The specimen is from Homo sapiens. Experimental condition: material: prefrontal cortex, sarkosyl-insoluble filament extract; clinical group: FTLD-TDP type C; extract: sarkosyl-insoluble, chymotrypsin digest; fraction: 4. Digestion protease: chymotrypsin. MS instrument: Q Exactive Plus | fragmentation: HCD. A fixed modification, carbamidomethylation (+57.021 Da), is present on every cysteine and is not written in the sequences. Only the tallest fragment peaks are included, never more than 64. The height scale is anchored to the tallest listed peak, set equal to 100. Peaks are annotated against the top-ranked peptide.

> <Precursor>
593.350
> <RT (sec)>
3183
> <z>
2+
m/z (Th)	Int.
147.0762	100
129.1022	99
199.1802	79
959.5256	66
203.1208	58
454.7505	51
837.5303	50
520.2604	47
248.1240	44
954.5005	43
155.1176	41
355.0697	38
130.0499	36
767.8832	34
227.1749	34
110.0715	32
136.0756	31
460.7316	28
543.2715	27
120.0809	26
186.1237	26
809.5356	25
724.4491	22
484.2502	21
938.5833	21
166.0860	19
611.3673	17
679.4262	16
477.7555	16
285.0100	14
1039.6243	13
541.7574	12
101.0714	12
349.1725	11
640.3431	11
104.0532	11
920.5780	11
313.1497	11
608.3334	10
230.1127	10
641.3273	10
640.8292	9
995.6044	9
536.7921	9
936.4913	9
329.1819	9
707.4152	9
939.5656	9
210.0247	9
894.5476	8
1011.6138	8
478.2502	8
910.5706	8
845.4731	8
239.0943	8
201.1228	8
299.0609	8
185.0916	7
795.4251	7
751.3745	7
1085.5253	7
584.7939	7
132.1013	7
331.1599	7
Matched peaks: 147.08: y1 +Q, 248.12: y2 +T, 349.17: y3 +T, 845.47: y7, 959.53: y8 +N, 227.17: b2 +LI, 611.37: b5 +NNR, 724.45: b6 +L, 837.53: b7 +I, 938.58: b8 +T, 1039.62: b9 +T, 130.05: y1-NH3, 230.11: y2-H2O, 331.16: y3-H2O, 707.42: b6-NH3, 920.58: b8-H2O, 199.18: a2, 809.54: a7, 101.07: immonium Q
Likeliest peptide: LINNRLITTQ (very strong)
Chemical formula: C51H92N16O16
Monoisotopic mass: 1184.6877 Da
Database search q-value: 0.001
Source protein: ATP synthase F(0) complex subunit a (MT-ATP6, P00846)
Location: 37-46
Precursor neutral mass: 1184.685 Da
Specificity: one end was not made by the enzyme
Order taken from the database: N4-R5